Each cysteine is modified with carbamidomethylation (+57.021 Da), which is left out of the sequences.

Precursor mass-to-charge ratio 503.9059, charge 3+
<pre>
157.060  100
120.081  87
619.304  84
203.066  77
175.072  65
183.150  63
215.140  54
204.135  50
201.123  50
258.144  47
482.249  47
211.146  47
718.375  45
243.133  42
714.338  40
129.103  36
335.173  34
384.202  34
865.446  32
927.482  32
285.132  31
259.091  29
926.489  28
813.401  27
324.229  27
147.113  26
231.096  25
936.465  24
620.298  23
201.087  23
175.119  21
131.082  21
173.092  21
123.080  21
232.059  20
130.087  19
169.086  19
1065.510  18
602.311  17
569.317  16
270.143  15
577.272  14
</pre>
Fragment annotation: 147.113: y1, 204.135: y2, 335.173: y3, 482.249: y4, 619.304: y5, 718.375: y6, 865.446: y7, 936.465: y8, 1065.510: y9, 203.066: b2, 129.103: y1-H2O, 130.087: y1-NH3, 175.072: a2, 384.202: internal-FVH, 120.081: imm F
Likeliest peptide: SDLEEAFVHFMGK (very strong)
Theoretical neutral mass: 1508.6970 Da; Precursor mass error: -0.7 ppm; Matched intensity: 44%; Bonds covered: 10 of 12; Protein: ADP-dependent glucokinase (Adpgk, G3V784); Protein positions: 113-125; Organism: Rattus norvegicus; Precursor neutral mass: 1508.696 Da
Another precursor seems to contribute: SGILPILVHCLER, 3+, precursor 502.95. Ions: 175.119: y1, 258.144: b3, 714.338: y5, 813.401: y6, 926.489: y7

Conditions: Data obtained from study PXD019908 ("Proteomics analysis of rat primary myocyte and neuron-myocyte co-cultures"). Organism of origin: Rattus norvegicus. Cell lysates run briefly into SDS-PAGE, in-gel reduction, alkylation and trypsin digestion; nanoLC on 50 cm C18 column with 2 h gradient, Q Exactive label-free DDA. Conditions of this sample: material: neonatal cardiomyocyte and sympathetic neuron co-culture cells; treatment: co-culture with sympathetic stellate neurons. Enzyme used for proteolysis: trypsin. These spectra were measured on Q Exactive.